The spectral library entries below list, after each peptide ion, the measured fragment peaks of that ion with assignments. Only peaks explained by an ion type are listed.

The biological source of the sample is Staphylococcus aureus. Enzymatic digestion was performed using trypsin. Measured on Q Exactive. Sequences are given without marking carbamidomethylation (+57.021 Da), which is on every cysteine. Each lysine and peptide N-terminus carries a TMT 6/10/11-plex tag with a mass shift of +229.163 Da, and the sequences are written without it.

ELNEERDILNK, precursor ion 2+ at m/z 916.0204
  230.1701 100 whole tag
  331.2178 9 a1
  359.2127 27 b1
  376.2756 35 y1
  444.3016 4 a2
  472.2968 13 b2
  490.3187 23 y2
  558.2802 8 b7++
  586.3396 13 b3
  603.4027 18 y3
  614.8192 2 b8++
  687.3881 6 a4
  715.3817 20 b4
  716.4865 40 y4
  736.9167 48 y10++
  813.5035 4 y5-H2O
  816.4297 3 a5
  831.5133 16 y5
  844.4248 15 b5
  907.0141 32 prec-H2O++
  970.5885 4 y6-NH3
  983.4971 4 b6-NH3
  987.6144 25 y6
  1000.5264 10 b6
  1098.5276 21 b7-NH3
  1098.6493 4 y7-H2O
  1099.6342 3 y7-NH3
  1115.5540 41 b7
  1116.6575 37 y7
  1200.6479 3 a8
  1211.6163 6 b8-NH3
  1228.6427 6 b8
  1245.6968 9 y8
  1313.7260 7 a9
  1324.6943 5 b9-NH3
  1341.7194 14 b9
  1359.7419 11 y9
  1427.7699 3 a10
  1438.7371 4 b10-NH3
  1455.7657 30 b10
  1472.8264 14 y10
ID confidence: confident

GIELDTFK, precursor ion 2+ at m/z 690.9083
  102.0552 3 immonium E
  120.0809 13 immonium F
  230.1698 100 whole tag
  259.1964 4 a1
  287.1912 24 b1
  372.2803 21 a2
  376.2752 52 y1
  400.2750 18 b2
  501.3226 8 a3
  523.3438 18 y2
  529.3180 40 b3
  606.3794 2 y3-H2O
  614.4060 3 a4
  624.3907 57 y3
  642.4010 14 b4
  681.9048 11 prec-H2O++
  721.4063 2 y4-H2O
  739.4174 19 y4
  757.4277 71 b5
  830.4779 3 a6
  840.4675 3 b6-H2O
  852.5019 23 y5
  858.4758 17 b6
  963.5333 6 y6-H2O
  977.5490 5 a7
  981.5453 18 y6
  987.5325 5 b7-H2O
  1005.5446 10 b7
  1094.6283 5 y7
ID confidence: confident